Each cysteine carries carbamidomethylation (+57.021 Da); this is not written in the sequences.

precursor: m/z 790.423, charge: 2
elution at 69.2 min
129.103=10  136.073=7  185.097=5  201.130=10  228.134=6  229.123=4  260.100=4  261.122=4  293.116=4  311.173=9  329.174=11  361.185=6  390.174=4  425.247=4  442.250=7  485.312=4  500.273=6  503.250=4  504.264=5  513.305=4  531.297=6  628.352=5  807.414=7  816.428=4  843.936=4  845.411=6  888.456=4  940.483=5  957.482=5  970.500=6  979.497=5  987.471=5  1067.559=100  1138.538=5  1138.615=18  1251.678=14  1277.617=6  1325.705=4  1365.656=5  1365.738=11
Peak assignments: 970.500 = y7, 1067.559 = y8, 1251.678 = y10, 1365.738 = y11, 513.305 = b5, 311.173 = b3-H2O, 425.247 = b4-NH3, 485.312 = a5, 228.134 = internal IN, 293.116 = internal YE, 136.073 = Imm-Y
Best match: TINLAPYEVYQLR 0.90
Molecular formula: C73H114N18O21 | Share of listed intensity explained: 49% | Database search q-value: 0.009 | Measured neutral mass: 1578.831 Da

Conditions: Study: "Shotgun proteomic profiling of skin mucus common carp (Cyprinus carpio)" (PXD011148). This sample is of Cyprinus carpio origin. Mucus solubilized in urea/thiourea/CHAPS lysis buffer, sonicated; 1D SDS-PAGE, silver staining, in-gel trypsin digestion; nano-LC on a 25 cm PepMap C18 column, TripleTOF 5600+ with IDA library runs and SWATH quantification. Sample conditions: material: skin mucus; treatment: Ichthyophthirius multifiliis exposure by cohabitation; time: 9 days post-exposure; group: exposed 9 days. For digestion, trypsin was used. The instrument was TripleTOF 5600.